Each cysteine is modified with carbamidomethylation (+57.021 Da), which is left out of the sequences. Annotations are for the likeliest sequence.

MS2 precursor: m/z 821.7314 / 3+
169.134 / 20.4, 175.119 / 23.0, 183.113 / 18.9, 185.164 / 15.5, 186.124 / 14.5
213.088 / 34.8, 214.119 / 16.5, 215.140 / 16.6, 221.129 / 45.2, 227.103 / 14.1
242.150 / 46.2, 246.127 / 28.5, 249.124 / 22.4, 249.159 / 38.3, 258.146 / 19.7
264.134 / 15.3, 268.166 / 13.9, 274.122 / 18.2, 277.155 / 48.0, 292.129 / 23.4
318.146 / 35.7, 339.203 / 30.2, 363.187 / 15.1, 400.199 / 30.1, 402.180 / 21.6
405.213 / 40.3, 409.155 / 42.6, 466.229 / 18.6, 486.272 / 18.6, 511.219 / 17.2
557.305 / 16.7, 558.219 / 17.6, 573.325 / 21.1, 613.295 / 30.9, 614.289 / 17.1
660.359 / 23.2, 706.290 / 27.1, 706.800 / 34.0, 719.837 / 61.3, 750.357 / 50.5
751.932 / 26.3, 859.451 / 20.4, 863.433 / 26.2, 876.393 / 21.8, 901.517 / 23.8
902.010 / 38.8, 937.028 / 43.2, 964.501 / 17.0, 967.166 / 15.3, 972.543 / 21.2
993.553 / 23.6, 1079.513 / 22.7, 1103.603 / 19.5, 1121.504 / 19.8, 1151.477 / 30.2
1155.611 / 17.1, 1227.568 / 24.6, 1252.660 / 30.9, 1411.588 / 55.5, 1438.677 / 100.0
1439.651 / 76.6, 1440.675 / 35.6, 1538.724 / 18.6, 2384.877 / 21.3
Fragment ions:
466.229 → y4
613.295 → y5 +F
750.357 → y6 +H
863.433 → y7 +I
964.501 → y8 +T
1079.513 → y9 +D
1438.677 → y12 +PDF
719.837 → y12++
249.124 → b2 +TF
409.155 → b3 +C
221.129 → a2
402.180 → int(CLQ)
405.213 → int(LQY)
Top candidate: TFCLQYLVPDFDTIHFFGDK (prob. 90%)
Elemental formula: C117H163N25O32S; Monoisotopic mass: 2462.1617 Da; Error: +4.3 ppm; Intensity explained: 28%; Backbone bonds with an ion: 9 of 19; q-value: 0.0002; Precursor neutral mass: 2462.172 Da; Order not fixed by the main ion series: T1-F2, L4-V8, P9-F11, F17-K20

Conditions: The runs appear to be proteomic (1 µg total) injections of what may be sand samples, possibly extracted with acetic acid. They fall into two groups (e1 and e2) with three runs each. Enzyme: trypsin. The data were collected using HCD fragmentation.